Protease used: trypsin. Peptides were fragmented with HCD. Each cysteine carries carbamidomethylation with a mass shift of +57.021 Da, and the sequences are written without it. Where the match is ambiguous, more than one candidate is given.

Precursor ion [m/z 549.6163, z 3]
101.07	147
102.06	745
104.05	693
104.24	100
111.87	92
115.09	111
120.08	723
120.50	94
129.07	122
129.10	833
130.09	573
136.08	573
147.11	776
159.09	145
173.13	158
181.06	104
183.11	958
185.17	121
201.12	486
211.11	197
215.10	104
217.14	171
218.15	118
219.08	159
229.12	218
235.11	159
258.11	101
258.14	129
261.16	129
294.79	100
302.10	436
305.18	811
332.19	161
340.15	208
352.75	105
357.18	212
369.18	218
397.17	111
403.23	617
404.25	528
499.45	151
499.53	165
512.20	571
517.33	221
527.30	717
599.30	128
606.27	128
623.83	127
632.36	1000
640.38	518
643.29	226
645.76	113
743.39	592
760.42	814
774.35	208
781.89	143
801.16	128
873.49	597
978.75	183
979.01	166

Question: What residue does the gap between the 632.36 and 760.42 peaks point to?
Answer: The gap comes to 128.06. The residue that fits is glutamine (Q), residue mass 128.06.

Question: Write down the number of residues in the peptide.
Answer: Number of residues: 15.

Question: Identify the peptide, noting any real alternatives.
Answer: EVEDGLMLQDLVSAK (99%)

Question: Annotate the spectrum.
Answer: [(147.11, "y1"), (218.15, "y2"), (305.18, "y3"), (404.25, "y4"), (517.33, "y5"), (632.36, "y6"), (760.42, "y7"), (873.49, "y8"), (229.12, "b2"), (643.29, "b6"), (774.35, "b7"), (129.10, "y1-H2O"), (130.09, "y1-NH3"), (743.39, "y7-NH3"), (211.11, "b2-H2O"), (340.15, "b3-H2O"), (512.20, "b5-H2O"), (102.06, "a1"), (201.12, "a2"), (258.14, "internal-VSA"), (302.10, "internal-EDG"), (357.18, "internal-LQD"), (101.07, "Imm-Q"), (104.05, "Imm-M")]

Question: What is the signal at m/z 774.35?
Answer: m/z 774.35 is assigned as b7, that is, the first 7 residues (EVEDGLM), charge 1+.

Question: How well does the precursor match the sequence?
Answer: Taking 549.6150 as the calculated m/z, the error equals +2.3 ppm.

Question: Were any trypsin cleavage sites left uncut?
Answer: Missed sites: 0.